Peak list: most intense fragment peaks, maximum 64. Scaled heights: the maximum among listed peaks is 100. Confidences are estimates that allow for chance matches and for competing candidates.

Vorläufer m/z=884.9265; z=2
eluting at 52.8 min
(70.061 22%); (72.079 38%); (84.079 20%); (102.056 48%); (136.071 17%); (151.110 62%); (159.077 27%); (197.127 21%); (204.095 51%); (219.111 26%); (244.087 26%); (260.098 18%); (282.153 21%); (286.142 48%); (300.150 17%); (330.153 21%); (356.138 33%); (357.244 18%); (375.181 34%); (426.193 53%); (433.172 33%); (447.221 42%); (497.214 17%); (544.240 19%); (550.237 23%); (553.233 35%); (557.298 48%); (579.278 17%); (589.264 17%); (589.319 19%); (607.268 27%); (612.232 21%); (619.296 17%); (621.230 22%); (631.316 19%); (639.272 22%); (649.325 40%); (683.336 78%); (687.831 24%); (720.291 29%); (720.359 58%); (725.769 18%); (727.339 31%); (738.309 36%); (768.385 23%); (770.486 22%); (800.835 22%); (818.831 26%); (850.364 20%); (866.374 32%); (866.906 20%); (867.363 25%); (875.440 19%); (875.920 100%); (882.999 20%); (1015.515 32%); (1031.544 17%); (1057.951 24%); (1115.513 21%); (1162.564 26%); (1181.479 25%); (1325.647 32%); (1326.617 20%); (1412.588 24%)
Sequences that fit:
#1 VGEGTYMQSLDGSSPIK [strong, 90%]
Modified residues: none
Chemical formula: C75H121N19O28S
Theoretical neutral mass: 1767.8349 Da
Precursor error: +2.0 ppm
Share of listed intensity explained: 30%
Backbone bonds with an ion: 6 of 16
Neutral mass: 1767.838 Da
Stretches of unproven order: V1-E3, G4-T5, S9-S14, P15-K17
Peak identities:
357.244,y3
1031.544,y10
1162.564,y11
1325.647,y12
286.142,b3
607.268,b6
738.309,b7
866.374,b8
1412.588,b14
426.193,b5-H2O
589.264,b6-H2O
720.291,b7-H2O
579.278,a6
875.920,parent-H2O++
72.079,Imm-V
102.056,Imm-E

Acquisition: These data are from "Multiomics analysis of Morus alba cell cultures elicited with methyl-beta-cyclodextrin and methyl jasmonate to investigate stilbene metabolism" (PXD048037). The sample originates from Morus alba. Sample details: material: suspension culture cells; extract: total protein, phenol extraction, tryptic digest. Proteolysis: trypsin. MS2 spectra: CID, acquired on 6550 iFunnel Q-TOF LC/MS.